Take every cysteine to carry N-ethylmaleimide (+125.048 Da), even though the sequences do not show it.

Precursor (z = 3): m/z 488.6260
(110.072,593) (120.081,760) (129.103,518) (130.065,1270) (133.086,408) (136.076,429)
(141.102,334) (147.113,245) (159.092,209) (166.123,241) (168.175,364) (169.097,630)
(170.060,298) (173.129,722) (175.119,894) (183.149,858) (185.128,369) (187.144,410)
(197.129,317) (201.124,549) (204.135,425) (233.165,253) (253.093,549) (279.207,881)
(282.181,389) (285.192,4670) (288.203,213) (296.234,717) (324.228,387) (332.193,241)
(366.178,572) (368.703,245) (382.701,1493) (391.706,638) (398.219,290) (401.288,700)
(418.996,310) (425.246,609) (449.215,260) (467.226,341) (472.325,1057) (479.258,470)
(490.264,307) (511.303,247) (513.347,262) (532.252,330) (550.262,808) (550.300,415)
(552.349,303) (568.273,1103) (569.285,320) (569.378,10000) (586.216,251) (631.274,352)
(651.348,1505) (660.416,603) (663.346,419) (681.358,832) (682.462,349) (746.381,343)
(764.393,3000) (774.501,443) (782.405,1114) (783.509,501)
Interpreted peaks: 175.12 -> y1; 288.20 -> y2; 401.29 -> y3; 472.33 -> y4; 569.38 -> y5; 285.19 -> y5++; 682.46 -> y6; 783.51 -> y7; 253.09 -> b2; 366.18 -> b3; 467.23 -> b4; 568.27 -> b5; 681.36 -> b6; 782.41 -> b7; 391.71 -> b7++; 552.35 -> y5-NH3; 449.22 -> b4-H2O; 550.26 -> b5-H2O; 663.35 -> b6-H2O; 764.39 -> b7-H2O; 382.70 -> b7-H2O++; 141.10 -> int. PA-CO; 169.10 -> int. PA; 185.13 -> int. AL; 282.18 -> int. IPA; 110.07 -> imm(H)
Candidate peptides:
1. HDITTLTIPALLR	99%
PTMs: none; Elemental formula: C66H114N18O19; Calculated mass: 1462.8508 Da; Precursor error: +3.7 ppm; Share of listed intensity explained: 64%; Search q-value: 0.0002; Order not fixed by the main ion series: H1-D2

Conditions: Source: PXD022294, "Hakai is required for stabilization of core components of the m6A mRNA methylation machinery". Sample from Drosophila melanogaster. Experimental condition: strain: S2R+; material: cells; silac mix: Hakai knockdown (heavy) vs lacZ control knockdown (light), forward. For digestion, trypsin was used. Which instrument and fragmentation? Q Exactive Plus and HCD.